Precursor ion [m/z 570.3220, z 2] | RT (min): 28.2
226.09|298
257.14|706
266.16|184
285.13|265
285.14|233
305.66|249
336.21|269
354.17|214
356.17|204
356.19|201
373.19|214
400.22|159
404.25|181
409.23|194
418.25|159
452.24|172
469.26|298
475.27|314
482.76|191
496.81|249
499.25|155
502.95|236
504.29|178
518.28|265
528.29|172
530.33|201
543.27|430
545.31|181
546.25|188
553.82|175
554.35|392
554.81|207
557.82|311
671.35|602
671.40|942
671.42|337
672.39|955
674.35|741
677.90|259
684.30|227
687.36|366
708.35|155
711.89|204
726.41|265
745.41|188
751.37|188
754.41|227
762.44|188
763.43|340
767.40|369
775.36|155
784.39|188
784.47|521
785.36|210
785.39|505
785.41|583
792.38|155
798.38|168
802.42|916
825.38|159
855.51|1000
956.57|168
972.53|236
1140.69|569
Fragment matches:
mz,ion
671.40,y6
784.47,y7
855.51,y8
285.13,b2
356.17,b3
469.26,b4
257.14,a2
Assignment: FHALPLASQR (0.90)
Chemical formula: C52H82N16O13
Calculated monoisotopic mass: 1138.6247 Da
Error: +4.1 ppm
Share of listed intensity explained: 20%
Bond coverage: 3 of 9
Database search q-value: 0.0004
Precursor neutral mass: 1138.629 Da
Stretches of unproven order: F1-H2, P5-R10

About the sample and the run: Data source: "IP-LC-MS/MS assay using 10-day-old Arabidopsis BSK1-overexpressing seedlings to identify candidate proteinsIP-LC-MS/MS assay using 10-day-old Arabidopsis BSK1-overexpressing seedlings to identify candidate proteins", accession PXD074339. Sample species: Arabidopsis thaliana. Digestion: trypsin. Which instrument and fragmentation? timsTOF Pro and CID.